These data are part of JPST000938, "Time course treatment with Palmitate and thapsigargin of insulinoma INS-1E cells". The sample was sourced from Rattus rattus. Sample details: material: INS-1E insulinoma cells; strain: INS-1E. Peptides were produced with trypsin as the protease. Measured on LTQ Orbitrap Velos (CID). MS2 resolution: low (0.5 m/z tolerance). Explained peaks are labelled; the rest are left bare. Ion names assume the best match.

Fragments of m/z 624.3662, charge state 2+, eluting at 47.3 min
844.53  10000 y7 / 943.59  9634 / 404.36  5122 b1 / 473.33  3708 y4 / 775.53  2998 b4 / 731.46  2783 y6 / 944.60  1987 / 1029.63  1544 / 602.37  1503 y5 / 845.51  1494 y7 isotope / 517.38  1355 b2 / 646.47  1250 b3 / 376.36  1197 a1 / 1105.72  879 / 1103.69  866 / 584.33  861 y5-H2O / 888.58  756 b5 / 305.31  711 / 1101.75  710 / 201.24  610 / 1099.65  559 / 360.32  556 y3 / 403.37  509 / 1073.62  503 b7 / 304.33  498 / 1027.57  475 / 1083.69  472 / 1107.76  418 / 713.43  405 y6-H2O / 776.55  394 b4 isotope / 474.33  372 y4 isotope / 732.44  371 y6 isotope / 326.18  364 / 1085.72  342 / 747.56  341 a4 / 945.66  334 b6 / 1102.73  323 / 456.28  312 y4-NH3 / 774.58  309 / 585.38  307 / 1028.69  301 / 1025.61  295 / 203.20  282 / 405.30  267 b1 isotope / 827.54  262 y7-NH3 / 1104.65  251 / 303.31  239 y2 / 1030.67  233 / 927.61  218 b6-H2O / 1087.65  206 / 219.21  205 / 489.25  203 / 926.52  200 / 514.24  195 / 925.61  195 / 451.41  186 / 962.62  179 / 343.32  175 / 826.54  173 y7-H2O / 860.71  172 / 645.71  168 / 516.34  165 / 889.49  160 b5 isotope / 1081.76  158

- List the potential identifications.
  [iTRAQ8plex]-VLEELGQR, probability 99%

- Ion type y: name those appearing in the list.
  y2, y3, y4, y5, y6 and y7.

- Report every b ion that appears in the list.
  b1, b2, b3, b4, b5, b6 and b7.

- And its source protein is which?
  Heat shock protein 105 kDa (Hsph1, Q66HA8, Rattus norvegicus), residues 716 to 723.